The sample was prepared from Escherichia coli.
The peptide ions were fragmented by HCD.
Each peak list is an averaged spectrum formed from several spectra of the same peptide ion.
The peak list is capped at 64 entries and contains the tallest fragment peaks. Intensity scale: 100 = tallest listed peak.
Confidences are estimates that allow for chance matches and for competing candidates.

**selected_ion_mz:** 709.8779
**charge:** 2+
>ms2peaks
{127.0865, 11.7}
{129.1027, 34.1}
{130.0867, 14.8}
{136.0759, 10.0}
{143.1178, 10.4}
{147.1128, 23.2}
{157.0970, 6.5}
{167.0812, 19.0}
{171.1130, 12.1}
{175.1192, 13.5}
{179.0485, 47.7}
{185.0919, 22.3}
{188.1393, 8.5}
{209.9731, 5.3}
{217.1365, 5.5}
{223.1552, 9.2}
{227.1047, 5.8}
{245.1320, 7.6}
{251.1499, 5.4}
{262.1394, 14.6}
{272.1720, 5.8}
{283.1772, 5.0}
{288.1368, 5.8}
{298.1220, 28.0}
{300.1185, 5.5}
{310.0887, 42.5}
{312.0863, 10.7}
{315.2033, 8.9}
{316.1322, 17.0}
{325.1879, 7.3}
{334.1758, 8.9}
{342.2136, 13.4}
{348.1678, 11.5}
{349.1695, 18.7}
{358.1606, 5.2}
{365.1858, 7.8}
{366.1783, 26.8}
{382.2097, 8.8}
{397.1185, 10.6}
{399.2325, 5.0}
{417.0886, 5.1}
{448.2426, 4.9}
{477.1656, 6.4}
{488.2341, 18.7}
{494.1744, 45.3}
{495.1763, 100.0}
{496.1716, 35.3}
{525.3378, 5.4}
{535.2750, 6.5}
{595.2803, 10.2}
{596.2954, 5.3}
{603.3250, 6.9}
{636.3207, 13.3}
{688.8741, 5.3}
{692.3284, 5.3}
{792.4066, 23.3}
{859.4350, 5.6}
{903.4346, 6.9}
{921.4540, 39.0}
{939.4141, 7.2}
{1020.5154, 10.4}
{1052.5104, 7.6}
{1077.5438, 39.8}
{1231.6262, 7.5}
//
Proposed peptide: VAK[Carbamyl]GVEGVTSVSDK (95%)
Modifications: carbamylation on K3; Elemental formula: C59H103N17O23; Source protein: Osmotically-inducible protein Y (osmY, P0AFH8); Location: 105-118; Taxon: Escherichia coli
Ion assignments:
m/z 147.1128: y1
m/z 262.1394: y2
m/z 349.1695: y3
m/z 448.2426: y4
m/z 535.2750: y5
m/z 636.3207: y6
m/z 792.4066: y8
m/z 921.4540: y9
m/z 1020.5154: y10
m/z 1077.5438: y11
m/z 171.1130: b2
m/z 342.2136: b3
m/z 399.2325: b4
m/z 129.1027: y1-H2O
m/z 130.0867: y1-NH3
m/z 903.4346: y9-H2O
m/z 1231.6262: y12-NH3
m/z 325.1879: b3-NH3
m/z 382.2097: b4-NH3
m/z 334.1758: b7-NH3^2
m/z 143.1178: a2